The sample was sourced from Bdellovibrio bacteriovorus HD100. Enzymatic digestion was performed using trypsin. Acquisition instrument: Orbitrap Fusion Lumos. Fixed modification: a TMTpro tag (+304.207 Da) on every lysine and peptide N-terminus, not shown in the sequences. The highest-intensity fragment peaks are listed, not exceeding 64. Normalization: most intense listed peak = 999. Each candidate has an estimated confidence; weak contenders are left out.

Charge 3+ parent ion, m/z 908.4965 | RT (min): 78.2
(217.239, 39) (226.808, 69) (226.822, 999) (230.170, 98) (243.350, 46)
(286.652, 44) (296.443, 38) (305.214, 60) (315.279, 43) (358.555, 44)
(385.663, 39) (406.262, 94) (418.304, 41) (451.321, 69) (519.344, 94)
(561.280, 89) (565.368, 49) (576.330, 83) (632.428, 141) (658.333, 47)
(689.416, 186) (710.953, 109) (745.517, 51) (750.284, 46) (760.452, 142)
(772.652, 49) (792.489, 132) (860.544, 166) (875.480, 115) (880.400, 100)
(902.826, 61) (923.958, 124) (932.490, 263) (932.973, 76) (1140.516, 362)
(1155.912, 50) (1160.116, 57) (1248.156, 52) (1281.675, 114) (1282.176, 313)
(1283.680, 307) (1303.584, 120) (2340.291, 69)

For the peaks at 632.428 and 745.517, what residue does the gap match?
With a residue mass of 113.084, leucine or isoleucine (L/I) matches the gap of 113.089.

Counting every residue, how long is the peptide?
Length: 18 residues.

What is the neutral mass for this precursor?
The m/z less the proton mass (1.00728), all multiplied by 3, is 2722.468 Da.

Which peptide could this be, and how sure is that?
TLLLDQKYPYTSMGPMTR
Assignment confidence: very high, 99%

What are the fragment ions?
305.214 [cleaved tag], 406.262 [b1], 519.344 [b2], 561.280 [y5], 632.428 [b3], 710.953 [b7++], 745.517 [b4], 792.489 [b8++], 860.544 [b5], 880.400 [y8], 902.826 [prec-NH3+++], 923.958 [y13-NH3++], 932.490 [y13++], 1140.516 [y10], 1303.584 [y11]

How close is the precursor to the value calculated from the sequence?
A theoretical m/z of 908.4967 puts the error at -0.2 ppm.

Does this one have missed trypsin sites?
1, namely after K7.

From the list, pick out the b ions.
b1, b2, b3, b4, b5, b7 and b8.